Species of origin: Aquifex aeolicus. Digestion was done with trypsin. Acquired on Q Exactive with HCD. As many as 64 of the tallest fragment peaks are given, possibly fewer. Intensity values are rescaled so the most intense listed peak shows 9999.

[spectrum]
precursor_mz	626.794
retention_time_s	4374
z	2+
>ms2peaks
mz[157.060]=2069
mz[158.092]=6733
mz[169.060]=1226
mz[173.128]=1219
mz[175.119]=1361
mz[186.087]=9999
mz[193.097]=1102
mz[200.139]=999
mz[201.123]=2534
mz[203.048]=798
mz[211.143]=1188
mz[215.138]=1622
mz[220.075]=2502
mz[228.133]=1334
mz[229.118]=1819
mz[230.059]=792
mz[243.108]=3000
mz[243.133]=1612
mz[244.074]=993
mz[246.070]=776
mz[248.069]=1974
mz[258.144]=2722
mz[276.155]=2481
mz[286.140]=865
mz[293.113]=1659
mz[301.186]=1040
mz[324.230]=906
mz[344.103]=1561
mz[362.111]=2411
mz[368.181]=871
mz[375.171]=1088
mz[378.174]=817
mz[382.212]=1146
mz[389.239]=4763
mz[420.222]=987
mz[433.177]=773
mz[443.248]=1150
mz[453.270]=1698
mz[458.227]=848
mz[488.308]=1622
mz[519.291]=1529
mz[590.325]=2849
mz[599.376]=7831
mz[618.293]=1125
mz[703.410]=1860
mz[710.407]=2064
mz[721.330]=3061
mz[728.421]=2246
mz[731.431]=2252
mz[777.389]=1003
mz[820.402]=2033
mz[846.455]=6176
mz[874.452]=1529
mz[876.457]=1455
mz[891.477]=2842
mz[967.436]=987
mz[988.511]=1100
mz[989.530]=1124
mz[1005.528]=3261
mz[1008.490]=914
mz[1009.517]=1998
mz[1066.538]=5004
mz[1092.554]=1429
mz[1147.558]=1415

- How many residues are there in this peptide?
  10 residues in total.

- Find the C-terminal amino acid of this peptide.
  That is lysine (K).

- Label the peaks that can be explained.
  y2 +EK 276.155, y3 +L 389.239, y5 +PL 599.376, y6 +E 728.421, y7 +Y 891.477, y8 +N 1005.528, y9 +S 1092.554, b2 +C[Carbamidomethyl]S 248.069, b3 +N 362.111, y2-H2O 258.144, y6-H2O 710.407, y7-NH3 874.452, b2-H2O 230.059, b3-H2O 344.103, a2 220.075, internal-PLL 324.230, internal-EPLL 453.270

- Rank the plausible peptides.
  - C[Carbamidomethyl]SNYEPLLEK - 90%

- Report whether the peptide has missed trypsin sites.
  It has none.